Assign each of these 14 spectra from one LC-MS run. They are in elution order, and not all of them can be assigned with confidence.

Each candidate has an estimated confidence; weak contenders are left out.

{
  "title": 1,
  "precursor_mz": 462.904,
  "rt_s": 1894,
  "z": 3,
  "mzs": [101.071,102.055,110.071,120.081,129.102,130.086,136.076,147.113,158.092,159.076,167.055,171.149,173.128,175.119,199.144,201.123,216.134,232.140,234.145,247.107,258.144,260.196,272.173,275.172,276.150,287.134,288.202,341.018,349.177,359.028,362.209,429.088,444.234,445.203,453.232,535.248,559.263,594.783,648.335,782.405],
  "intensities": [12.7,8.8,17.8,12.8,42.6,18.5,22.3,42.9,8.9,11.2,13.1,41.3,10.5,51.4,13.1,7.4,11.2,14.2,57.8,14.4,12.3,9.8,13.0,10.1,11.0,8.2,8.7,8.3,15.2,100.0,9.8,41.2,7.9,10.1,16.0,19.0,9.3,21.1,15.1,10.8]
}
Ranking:
1) VVASSTGHLADSSR (90%)
Interpreted peaks:
175.119,y1
349.177,y3
535.248,y5
648.335,y6
559.263,y11^2
594.783,y12^2
199.144,b2
158.092,y1-17
171.149,a2
258.144,int. VAS
110.071,imm. H

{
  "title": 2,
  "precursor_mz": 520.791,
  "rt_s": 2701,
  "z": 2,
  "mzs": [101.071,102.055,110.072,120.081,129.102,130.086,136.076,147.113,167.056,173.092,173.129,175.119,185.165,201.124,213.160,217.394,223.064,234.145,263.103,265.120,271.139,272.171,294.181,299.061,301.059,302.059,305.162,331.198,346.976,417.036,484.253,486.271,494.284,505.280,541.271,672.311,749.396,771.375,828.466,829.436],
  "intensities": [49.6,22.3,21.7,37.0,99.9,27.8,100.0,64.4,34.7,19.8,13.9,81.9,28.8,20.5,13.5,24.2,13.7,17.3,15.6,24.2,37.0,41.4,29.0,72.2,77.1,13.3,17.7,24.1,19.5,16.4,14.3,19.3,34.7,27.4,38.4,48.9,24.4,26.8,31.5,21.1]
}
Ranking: none found

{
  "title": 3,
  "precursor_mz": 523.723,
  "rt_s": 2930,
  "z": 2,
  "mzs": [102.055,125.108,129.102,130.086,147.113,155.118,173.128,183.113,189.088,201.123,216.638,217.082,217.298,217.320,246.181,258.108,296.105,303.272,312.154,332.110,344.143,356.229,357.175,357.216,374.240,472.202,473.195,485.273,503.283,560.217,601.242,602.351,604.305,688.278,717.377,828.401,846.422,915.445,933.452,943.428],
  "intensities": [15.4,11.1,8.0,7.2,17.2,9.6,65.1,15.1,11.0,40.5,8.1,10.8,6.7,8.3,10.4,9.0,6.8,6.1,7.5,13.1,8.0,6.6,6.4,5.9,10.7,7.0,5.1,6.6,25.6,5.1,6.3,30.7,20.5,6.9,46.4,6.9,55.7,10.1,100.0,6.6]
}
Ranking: not identified
A peptide near this m/z would explain some peaks: LSEDVEQVK (2+, m/z 523.77): y1 147.113, b2 201.123, y2 246.181, y3 374.240, y4 503.283, y5 602.351, y6 717.377, y7 846.422, y8 933.452

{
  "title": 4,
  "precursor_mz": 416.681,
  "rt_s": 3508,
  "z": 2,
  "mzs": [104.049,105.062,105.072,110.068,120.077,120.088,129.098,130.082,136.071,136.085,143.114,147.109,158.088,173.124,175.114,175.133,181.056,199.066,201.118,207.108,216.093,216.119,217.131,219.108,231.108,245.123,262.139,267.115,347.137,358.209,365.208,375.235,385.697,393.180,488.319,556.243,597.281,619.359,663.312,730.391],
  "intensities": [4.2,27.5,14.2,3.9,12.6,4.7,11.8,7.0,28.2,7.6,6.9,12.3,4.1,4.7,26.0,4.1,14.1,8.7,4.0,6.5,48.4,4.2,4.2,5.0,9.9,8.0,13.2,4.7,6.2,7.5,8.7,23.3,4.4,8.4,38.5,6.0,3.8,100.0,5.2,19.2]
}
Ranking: no confident match

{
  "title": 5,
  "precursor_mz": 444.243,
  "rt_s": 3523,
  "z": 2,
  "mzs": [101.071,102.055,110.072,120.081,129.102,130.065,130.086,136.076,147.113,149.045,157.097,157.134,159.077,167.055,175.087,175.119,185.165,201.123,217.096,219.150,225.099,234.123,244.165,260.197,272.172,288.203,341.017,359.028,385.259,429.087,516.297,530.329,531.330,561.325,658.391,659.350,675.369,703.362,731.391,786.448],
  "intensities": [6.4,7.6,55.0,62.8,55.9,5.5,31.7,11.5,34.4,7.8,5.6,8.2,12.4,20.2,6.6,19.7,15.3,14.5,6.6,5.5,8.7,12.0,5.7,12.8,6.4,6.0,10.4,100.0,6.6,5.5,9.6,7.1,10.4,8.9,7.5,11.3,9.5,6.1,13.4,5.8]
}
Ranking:
1) GVSQMPLR (85%)
2) another sequence or form (15%)
Interpreted peaks:
175.119,y1
288.203,y2
385.259,y3
516.297,y4
731.391,y6
157.097,b2
129.102,a2
101.071,imm. Q

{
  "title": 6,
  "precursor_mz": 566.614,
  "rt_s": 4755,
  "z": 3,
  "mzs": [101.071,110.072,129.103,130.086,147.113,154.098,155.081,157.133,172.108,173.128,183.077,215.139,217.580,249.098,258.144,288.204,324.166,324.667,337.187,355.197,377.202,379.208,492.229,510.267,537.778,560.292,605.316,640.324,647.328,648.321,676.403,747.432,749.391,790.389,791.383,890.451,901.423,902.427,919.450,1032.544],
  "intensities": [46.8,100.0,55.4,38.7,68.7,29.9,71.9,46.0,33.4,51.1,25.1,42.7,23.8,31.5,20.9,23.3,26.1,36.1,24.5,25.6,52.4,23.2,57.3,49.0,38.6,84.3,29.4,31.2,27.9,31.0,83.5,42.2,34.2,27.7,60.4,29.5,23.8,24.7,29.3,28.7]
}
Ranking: no reliable match

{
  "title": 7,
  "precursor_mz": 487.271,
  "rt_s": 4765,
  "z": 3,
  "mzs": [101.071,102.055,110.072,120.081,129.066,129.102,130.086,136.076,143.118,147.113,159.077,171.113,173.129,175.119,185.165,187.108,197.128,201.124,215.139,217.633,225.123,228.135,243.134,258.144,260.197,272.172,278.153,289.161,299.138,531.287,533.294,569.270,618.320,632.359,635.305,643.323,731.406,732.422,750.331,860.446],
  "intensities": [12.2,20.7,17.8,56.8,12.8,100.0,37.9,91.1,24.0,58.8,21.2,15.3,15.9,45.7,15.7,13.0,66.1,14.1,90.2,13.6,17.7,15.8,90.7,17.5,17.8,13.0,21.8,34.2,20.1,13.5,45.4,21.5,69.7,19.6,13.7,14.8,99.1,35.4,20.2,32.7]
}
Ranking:
1) LKELESQVSGLEK (80%)
2) another sequence or form (20%)
Interpreted peaks:
147.113,y1
533.294,y5
632.359,y6
129.102,y1-18
130.086,y1-17
258.144,y2-18
101.071,imm. Q
102.055,imm. E

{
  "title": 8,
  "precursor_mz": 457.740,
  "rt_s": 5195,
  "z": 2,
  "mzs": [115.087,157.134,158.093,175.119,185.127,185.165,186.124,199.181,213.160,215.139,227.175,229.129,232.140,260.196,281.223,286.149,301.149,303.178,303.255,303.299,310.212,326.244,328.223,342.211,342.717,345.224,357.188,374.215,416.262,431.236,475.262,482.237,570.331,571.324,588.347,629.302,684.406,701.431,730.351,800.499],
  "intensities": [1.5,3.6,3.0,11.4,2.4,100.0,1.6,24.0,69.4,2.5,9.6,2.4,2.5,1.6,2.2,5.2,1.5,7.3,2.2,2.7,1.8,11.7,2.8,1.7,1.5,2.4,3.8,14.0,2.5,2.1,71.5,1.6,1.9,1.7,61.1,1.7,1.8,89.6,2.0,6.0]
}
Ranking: not identified

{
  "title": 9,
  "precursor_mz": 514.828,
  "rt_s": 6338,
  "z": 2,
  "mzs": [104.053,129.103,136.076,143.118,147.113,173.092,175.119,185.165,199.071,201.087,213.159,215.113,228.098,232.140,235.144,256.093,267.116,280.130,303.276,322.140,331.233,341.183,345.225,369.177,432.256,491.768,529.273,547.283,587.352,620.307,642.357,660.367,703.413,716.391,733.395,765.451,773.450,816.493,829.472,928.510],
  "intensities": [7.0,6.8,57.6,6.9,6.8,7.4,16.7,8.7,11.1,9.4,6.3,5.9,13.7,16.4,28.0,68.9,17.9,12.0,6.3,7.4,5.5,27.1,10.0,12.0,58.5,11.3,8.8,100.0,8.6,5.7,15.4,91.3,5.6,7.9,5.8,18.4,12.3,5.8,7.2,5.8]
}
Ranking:
1) VLLVSTLQR (55%)
2) another sequence or form (45%)
Interpreted peaks:
175.119,y1
703.413,y6
816.493,y7
213.159,b2
185.165,a2
Likely interfering peptide: AELELELGR (2+, m/z 515.28): b2 201.087, y2 232.140, y3 345.225, y5 587.352, y6 716.391, y7 829.472

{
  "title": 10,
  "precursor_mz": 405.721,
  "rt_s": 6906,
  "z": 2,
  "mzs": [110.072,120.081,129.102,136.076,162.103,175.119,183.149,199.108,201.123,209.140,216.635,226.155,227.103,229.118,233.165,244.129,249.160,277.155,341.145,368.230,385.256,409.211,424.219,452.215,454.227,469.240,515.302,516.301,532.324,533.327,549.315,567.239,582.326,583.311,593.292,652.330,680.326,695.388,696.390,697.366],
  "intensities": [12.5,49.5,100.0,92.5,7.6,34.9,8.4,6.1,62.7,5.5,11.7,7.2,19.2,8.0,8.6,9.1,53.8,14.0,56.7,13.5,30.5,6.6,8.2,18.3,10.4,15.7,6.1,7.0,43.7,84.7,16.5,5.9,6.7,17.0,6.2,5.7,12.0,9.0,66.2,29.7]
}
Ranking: no confident match

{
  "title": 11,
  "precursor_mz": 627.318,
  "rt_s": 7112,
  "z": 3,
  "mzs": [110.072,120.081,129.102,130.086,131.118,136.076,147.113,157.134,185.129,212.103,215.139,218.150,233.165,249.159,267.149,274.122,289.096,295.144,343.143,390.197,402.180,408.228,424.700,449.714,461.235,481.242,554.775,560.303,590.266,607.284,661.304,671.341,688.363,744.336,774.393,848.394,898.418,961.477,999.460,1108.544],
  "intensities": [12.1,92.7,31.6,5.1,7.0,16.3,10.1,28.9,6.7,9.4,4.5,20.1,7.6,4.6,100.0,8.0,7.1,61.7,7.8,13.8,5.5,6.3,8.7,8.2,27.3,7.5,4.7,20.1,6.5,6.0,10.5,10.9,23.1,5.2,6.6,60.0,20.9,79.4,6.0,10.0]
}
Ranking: not identified

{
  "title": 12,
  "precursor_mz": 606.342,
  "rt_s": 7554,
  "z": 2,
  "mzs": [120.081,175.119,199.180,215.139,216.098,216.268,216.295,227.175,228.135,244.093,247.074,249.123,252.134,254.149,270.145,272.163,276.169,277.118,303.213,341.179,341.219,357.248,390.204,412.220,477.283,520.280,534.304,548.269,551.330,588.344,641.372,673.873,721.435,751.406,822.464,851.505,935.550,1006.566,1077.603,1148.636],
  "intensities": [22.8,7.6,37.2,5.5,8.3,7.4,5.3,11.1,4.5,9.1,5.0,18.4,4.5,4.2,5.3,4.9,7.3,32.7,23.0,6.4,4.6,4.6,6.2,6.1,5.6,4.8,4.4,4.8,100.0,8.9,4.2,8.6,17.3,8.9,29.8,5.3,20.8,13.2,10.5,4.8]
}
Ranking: none found

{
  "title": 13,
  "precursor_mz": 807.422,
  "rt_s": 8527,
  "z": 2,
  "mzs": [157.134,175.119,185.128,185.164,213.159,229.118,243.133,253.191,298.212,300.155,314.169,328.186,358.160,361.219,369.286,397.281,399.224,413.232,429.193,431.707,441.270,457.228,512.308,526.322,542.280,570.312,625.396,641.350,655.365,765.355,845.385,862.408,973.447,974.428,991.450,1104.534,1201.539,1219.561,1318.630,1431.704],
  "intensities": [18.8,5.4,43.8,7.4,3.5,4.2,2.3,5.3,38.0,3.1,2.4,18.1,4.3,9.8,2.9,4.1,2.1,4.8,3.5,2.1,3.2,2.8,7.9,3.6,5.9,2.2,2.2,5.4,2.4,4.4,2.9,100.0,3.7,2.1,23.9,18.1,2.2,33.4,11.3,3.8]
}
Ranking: unidentified

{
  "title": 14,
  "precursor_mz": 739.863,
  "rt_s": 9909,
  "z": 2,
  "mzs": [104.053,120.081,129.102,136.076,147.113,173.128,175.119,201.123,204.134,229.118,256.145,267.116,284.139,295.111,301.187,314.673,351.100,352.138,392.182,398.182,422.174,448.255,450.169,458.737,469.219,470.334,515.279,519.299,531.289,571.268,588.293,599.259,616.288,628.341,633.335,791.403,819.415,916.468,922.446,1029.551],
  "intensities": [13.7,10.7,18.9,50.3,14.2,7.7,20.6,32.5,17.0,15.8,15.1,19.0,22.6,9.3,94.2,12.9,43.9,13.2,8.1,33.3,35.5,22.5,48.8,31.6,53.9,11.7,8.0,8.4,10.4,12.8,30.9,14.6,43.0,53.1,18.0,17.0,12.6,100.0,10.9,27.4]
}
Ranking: none found
A peptide near this m/z would explain some peaks: MYGVLPWNAFPGK (2+, m/z 740.38): y1 147.113, y2 204.134, b2 295.111, y3 301.187, y4 448.255, y6 633.335, y7 819.415, y8 916.468, y9 1029.551

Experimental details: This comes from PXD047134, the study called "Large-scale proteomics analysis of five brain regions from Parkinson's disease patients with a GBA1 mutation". Source species: Homo sapiens. Tissue lysed in 5% SDS, S-Trap digestion with trypsin, nanoUPLC C18 (T3 HSS) 150 min gradient, Q Exactive HFX, data-dependent acquisition Top20. Experimental condition: material: brain tissue; clinical group: control. Digestion enzyme: trypsin. The method of fragmentation was HCD.